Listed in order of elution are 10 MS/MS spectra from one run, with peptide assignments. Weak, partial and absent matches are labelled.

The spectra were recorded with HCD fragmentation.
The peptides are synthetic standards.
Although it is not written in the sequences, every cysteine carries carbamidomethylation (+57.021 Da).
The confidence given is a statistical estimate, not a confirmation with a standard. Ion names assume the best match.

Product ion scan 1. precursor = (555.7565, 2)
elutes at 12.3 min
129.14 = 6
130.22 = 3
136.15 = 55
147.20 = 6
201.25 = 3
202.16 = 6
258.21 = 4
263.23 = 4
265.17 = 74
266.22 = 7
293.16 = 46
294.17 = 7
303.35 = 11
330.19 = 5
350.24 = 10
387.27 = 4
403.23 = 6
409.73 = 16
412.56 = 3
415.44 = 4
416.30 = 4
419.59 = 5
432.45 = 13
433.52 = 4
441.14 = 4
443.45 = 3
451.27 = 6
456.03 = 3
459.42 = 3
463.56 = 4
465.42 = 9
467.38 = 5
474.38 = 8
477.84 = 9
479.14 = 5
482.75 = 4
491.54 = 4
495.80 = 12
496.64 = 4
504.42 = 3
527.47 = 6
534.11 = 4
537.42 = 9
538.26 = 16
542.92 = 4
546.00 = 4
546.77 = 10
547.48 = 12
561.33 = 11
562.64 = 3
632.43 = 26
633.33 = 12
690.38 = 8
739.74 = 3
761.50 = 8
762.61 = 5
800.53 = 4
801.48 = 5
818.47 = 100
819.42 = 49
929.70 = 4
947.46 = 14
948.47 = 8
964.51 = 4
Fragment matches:
y8	947.46
Candidate: YEGEAEERK, tentative

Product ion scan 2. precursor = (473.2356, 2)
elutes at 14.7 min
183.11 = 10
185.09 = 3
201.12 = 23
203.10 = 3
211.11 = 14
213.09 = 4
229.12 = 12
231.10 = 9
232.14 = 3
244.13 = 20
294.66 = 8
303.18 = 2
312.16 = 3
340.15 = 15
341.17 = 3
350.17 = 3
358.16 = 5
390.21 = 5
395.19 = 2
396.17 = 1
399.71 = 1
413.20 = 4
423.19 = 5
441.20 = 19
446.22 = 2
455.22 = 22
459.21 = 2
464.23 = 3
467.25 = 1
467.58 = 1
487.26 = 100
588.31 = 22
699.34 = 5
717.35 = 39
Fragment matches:
y5	487.26
y7	717.35
a2	201.12
y6	588.31
y5²⁺	244.13
b4-H2O	441.20
b3-H2O	340.15
b2-H2O	211.11
b2	229.12
internal ET	231.10
y6²⁺	294.66
y4	390.21
b3	358.16
y7-H2O	699.34
internal ET-H2O	213.09
internal PS	185.09
y7-H2O²⁺	350.17
y2	232.14
internal ET-CO	203.10
precursor-H2O²⁺	464.23
b4	459.21
y3	303.18
y8-H2O²⁺	399.71
Candidate: EVETPSAGR, firm

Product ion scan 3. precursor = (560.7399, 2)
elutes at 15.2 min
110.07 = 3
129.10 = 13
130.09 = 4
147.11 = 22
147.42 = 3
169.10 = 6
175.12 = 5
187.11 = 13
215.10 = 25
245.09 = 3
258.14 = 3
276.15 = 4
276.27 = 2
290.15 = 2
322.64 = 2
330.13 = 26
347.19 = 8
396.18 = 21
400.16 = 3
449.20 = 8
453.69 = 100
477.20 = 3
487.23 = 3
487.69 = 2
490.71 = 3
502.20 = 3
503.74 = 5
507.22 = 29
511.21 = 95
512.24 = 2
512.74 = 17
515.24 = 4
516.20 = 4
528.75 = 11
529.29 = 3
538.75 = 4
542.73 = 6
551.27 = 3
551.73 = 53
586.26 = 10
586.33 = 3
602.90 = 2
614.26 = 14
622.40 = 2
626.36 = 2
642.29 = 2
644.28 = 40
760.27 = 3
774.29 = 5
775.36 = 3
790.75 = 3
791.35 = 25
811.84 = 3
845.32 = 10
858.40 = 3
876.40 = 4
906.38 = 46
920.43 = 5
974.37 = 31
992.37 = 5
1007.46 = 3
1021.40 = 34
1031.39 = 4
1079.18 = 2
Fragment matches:
y7²⁺	453.69
y8²⁺	511.21
precursor-H2O²⁺	551.73
y7	906.38
y5	644.28
y8	1021.40
b8	974.37
y4	507.22
b3	330.13
y6	791.35
b2	215.10
y1	147.11
y6²⁺	396.18
b5	614.26
y1-H2O	129.10
a2	187.11
b7	845.32
a5	586.26
y3	347.19
a4	449.20
b6	774.29
internal FHCA	516.20
y2	276.15
y1-NH3	130.09
y2-H2O	258.14
b4	477.20
y8-H2O²⁺	502.20
H immonium	110.07
internal DFH	400.16
b8²⁺	487.69
y5²⁺	322.64
Candidate: VDDFHCAEK, firm

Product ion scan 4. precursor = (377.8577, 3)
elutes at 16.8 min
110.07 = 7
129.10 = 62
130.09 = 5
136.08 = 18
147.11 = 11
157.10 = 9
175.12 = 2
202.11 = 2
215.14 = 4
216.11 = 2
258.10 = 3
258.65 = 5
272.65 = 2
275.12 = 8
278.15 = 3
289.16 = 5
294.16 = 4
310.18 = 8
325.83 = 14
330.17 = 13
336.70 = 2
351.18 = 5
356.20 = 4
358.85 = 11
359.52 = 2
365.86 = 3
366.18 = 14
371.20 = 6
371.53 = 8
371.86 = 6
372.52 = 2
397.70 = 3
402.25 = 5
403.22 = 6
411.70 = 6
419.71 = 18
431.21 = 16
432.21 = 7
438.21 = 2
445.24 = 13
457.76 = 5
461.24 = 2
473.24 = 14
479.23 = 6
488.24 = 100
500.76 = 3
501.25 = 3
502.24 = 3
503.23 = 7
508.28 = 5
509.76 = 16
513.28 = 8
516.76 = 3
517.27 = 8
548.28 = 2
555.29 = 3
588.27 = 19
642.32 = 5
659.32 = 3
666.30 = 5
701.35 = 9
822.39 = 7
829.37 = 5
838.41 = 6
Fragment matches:
y7²⁺	488.24
a2	129.10
y4	588.27
y6²⁺	419.71
Y immonium	136.08
b4	431.21
y7³⁺	325.83
internal HID	366.18
y3	473.24
b6²⁺	330.17
y8³⁺	358.85
y1	147.11
b2	157.10
y5	701.35
y2	310.18
internal HH	275.12
internal HHID	503.23
H immonium	110.07
b7	822.39
precursor-H2O³⁺	371.86
y7-H2O²⁺	479.23
b7²⁺	411.70
a4	403.22
y6	838.41
y5²⁺	351.18
y1-NH3	130.09
b3	294.16
b6	659.32
b4²⁺	216.11
b5²⁺	272.65
Candidate: GVHHIDYYK, firm

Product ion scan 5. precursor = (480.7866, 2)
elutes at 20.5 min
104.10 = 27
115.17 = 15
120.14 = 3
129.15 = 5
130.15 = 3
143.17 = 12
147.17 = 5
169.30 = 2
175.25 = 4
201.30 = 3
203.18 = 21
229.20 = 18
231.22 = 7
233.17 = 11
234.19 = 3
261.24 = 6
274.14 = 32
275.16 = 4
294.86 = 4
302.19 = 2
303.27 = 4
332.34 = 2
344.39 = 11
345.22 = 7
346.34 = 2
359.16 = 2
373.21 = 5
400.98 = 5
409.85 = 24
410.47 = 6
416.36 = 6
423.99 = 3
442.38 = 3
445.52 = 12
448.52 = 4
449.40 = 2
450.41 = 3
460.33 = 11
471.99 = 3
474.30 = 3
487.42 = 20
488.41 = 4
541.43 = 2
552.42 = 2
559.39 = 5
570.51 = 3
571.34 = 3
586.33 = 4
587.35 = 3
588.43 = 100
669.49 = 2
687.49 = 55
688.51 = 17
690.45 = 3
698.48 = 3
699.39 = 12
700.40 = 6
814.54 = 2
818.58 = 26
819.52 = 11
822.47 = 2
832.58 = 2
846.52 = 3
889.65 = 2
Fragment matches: no ion series assigned
Candidate: AAMVTALRK, tentative

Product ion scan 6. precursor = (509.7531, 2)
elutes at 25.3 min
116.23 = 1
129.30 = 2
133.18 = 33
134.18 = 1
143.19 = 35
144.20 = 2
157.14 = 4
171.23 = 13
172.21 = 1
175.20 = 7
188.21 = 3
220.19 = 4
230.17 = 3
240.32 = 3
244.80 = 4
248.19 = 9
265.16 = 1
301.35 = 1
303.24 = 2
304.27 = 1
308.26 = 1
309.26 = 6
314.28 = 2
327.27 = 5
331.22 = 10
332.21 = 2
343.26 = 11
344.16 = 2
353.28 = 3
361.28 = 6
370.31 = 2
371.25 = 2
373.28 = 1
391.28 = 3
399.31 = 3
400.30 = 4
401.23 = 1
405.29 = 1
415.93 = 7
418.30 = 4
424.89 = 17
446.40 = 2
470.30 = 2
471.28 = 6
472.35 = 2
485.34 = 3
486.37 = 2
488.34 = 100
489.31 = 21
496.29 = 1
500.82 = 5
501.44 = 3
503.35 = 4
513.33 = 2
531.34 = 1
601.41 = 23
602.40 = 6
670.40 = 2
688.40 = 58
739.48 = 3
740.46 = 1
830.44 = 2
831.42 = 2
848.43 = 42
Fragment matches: no ion series assigned
Candidate: GLCSLPSER, tentative

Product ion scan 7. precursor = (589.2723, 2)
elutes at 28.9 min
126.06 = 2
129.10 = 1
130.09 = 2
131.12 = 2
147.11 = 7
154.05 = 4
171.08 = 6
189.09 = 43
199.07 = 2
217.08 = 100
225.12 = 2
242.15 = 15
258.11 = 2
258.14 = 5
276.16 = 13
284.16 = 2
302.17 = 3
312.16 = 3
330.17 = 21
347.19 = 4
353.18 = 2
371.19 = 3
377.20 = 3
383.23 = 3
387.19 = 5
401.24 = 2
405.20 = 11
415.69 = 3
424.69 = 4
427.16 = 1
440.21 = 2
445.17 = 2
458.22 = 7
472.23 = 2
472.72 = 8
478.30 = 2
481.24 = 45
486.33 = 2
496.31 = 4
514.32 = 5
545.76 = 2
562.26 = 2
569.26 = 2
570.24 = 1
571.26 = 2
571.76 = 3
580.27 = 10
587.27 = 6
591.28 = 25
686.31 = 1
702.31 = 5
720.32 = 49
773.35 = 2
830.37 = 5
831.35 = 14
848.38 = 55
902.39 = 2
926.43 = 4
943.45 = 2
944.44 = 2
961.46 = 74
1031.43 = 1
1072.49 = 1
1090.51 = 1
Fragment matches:
b2	217.08
y7	961.46
y6	848.38
y5	720.32
y7²⁺	481.24
a2	189.09
y4	591.28
b3	330.17
internal LQ	242.15
y6-NH3	831.35
y2	276.16
y3	405.20
precursor-H2O²⁺	580.27
y7-NH3²⁺	472.72
y1	147.11
b4	458.22
b5	587.27
y3-H2O	387.19
y5-H2O	702.31
y6-H2O	830.37
y2-H2O	258.14
y6²⁺	424.69
internal ELQ	371.19
a3	302.17
b3-H2O	312.16
y6-H2O²⁺	415.69
y7-H2O²⁺	472.23
internal QE	258.11
b6	773.35
internal ELQ-H2O	353.18
b7	902.39
y8²⁺	545.76
b5-H2O	569.26
y1-NH3	130.09
b2-H2O	199.07
b4-H2O	440.21
y7-H2O	943.45
y7-NH3	944.44
internal EWE	445.17
y8	1090.51
y1-H2O	129.10
b5-NH3	570.24
internal EWE-H2O	427.16
y8-H2O	1072.49
b8	1031.43
Candidate: SELQEWEEK, firm

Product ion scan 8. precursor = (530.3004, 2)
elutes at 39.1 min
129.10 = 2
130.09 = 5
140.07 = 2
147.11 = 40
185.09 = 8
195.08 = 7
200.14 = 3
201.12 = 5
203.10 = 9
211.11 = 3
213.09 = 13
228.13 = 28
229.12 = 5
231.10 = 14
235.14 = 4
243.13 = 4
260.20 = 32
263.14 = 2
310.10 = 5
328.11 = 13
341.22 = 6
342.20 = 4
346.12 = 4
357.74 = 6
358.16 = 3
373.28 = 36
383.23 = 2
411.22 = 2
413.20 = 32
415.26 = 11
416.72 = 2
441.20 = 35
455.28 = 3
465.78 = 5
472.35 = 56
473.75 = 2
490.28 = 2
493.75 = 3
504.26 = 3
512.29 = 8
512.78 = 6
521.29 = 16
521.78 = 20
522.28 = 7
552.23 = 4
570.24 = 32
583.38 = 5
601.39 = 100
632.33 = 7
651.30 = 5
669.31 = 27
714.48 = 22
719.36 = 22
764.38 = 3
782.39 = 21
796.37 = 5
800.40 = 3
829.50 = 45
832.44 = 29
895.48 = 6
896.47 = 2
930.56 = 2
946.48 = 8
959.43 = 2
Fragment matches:
y5	601.39
y4	472.35
y7	829.50
y1	147.11
y3	373.28
b4-H2O	441.20
y2	260.20
b5-H2O	570.24
b6-H2O	669.31
y6	714.48
b7-H2O	782.39
precursor-H2O²⁺	521.29
b2	231.10
b2-H2O	213.09
b3-H2O	328.11
y7²⁺	415.26
a2	203.10
y6²⁺	357.74
b8-H2O	895.48
y1-NH3	130.09
y8²⁺	465.78
internal DL-CO	201.12
internal DL	229.12
y5-H2O	583.38
internal LEV	342.20
internal LE	243.13
b3	346.12
internal DLE	358.16
internal LEVI	455.28
b7	800.40
y8	930.56
y1-H2O	129.10
Candidate: ETDLEVIIK, firm

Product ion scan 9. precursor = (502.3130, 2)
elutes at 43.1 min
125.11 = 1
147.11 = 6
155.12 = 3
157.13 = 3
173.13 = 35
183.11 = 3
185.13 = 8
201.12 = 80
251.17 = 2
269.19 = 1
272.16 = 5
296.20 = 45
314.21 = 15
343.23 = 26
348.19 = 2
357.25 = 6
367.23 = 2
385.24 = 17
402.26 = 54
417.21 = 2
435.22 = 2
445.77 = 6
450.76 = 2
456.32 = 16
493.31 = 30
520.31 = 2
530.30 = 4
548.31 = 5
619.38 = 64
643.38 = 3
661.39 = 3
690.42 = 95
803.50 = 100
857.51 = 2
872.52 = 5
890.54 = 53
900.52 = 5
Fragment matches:
y7	803.50
y6	690.42
b2	201.12
y5	619.38
y7²⁺	402.26
y8	890.54
b3-H2O	296.20
a2	173.13
precursor-H2O²⁺	493.31
y3	343.23
b4	385.24
y4	456.32
b3	314.21
internal LA	185.13
y8²⁺	445.77
y1	147.11
a4	357.25
internal SLA	272.16
y8-H2O	872.52
b5	548.31
b5-H2O	530.30
b6	661.39
internal LA-CO	157.13
b2-H2O	183.11
b6-H2O	643.38
a5	520.31
internal SLAY	435.22
b4-H2O	367.23
internal LAY	348.19
b8	857.51
Candidate: LSLAYLPVK, firm

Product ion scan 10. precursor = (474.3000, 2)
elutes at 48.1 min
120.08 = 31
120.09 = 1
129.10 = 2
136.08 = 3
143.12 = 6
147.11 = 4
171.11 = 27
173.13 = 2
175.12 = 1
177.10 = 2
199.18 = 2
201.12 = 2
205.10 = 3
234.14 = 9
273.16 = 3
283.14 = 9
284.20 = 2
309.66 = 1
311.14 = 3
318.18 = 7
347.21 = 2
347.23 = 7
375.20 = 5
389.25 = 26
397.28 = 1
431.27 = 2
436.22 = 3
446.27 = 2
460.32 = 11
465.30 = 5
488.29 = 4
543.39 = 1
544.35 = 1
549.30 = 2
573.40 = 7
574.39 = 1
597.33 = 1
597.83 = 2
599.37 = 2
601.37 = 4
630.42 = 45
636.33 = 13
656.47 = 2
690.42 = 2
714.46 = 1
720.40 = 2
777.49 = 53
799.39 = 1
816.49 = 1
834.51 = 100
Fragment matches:
y8	834.51
y7	777.49
y6	630.42
F immonium	120.08
b2	171.11
y7²⁺	389.25
y4	460.32
y2	234.14
y5	573.40
b3	318.18
y3	347.23
a2	143.12
precursor-H2O²⁺	465.30
b4	375.20
b5	488.29
b6	601.37
y1	147.11
internal GF	205.10
internal GIL	284.20
y1-H2O	129.10
a4	347.21
internal FGIL	431.27
internal LS-CO	173.13
internal LS	201.12
internal GF-CO	177.10
b7	714.46
y8-H2O	816.49
internal GILL	397.28
Candidate: IGFGILLSK, firm